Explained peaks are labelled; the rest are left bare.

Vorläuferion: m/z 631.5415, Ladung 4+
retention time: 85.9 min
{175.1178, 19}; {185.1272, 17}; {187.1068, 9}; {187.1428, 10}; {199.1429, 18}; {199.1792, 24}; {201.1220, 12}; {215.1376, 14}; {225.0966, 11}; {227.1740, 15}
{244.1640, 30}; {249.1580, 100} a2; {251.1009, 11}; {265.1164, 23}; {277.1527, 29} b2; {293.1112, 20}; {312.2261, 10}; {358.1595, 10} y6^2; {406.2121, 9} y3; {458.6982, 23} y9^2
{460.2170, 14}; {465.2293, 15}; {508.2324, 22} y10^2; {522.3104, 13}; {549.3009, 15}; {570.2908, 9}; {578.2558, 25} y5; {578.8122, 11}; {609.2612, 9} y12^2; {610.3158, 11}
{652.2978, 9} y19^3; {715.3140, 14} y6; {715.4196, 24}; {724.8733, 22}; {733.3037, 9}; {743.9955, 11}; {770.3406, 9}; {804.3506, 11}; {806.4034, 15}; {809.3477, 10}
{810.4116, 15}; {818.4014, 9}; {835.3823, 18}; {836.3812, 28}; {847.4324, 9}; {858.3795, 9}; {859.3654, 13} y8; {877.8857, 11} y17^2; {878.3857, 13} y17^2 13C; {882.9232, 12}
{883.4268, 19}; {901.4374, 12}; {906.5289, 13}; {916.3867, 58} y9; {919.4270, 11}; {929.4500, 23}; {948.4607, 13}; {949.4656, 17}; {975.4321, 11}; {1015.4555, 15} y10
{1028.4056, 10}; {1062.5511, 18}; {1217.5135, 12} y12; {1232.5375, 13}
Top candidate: LYEYSLHSAIESDVGGSHGDC[Carbamidomethyl]VK [0.99]
Mass error: -0.6 ppm; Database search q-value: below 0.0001; Protein: Annexin (ANXA3, A0A671XI51); Neutral mass: 2522.137 Da; Order not shown by the fragments: L1-Y2, E3-Y4, S5-L6, H7-E11, S12-D13, G16-S17, G19-D20, C21-K23

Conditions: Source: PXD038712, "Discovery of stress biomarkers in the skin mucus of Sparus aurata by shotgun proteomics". This sample is of Sparus aurata origin. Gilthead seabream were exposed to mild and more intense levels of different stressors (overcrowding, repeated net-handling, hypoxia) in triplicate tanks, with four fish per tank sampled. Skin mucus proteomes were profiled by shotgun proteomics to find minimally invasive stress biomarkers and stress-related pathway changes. Protease used: trypsin. Data acquired on Q Exactive.